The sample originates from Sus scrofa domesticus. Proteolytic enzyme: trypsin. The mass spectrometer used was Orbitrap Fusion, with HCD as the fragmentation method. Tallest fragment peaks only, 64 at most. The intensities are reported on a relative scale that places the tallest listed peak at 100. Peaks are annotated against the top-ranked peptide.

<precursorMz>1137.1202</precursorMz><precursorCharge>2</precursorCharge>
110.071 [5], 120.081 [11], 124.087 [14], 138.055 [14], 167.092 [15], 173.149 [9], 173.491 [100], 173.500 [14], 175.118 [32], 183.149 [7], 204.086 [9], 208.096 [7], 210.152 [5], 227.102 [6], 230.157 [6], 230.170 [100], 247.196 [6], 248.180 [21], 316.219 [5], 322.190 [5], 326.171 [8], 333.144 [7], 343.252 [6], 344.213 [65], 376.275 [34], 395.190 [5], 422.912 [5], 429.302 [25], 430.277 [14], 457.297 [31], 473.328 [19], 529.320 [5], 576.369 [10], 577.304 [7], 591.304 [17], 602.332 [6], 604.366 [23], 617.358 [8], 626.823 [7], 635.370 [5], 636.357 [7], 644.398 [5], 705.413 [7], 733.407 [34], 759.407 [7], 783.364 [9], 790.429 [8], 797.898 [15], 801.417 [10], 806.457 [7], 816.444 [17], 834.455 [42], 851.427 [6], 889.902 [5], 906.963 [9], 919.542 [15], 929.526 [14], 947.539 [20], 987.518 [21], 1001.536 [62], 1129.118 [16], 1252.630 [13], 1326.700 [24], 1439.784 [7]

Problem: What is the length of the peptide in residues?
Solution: 19 amino acid residues.

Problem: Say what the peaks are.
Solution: 120.081 imm(F), 175.118 y1+, 230.170 whole tag, 316.219 a1+, 326.171 internal PLD, 344.213 b1+, 429.302 a2+, 430.277 y4+, 457.297 b2+, 576.369 a3+, 604.366 b3+, 705.413 a4+, 733.407 b4+, 801.417 y8+, 806.457 a5+, 816.444 b5-H2O+, 834.455 b5+, 919.542 a6+, 929.526 b6-H2O+, 947.539 b6+, 1001.536 y10+, 1326.700 y13+, 1439.784 y14+

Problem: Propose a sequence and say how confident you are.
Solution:
1. [+229.1629]-NLFETLPLDSIGQGEALAR: 99%

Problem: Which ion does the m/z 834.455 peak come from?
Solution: That's b5+ at m/z 834.455, in other words the first 5 residues (NLFET), charge 1+.